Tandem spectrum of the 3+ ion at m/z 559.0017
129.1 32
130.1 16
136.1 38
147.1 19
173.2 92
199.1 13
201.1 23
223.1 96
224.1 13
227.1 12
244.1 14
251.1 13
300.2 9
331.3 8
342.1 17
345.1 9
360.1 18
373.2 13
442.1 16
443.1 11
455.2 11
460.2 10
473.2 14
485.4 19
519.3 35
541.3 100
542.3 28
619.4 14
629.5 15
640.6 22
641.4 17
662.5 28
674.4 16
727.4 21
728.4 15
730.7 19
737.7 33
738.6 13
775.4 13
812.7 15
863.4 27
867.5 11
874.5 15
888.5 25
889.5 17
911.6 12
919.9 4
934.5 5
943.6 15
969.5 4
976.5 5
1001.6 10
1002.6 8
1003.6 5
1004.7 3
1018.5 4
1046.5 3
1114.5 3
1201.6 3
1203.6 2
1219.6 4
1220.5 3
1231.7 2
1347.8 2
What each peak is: y1-18 = 129.1 | y1 = 147.1 | b2 = 199.1 | y2-17 or b4(2+) = 227.1 | y2 = 244.1 | y3 = 331.3 | y6(2+) = 345.1 | y4 = 460.2 | b10-17 = 969.5
Possible identities: {"VVPRPGAPLVTKESPK": "80%", "EAVQIKSQVPHIVVK": "15%"}
Precursor neutral mass: 1673.983 Da

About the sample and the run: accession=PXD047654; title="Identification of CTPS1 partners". The biological material was derived from Homo sapiens. Experimental condition: strain: HEK293T; material: cells; extract: GFP-Trap immunoprecipitate, on-bead tryptic digest. Protease: trypsin. Fragmentation by HCD; spectra measured on Orbitrap Fusion. Low-resolution MS/MS; allow 0.5 m/z on fragment masses.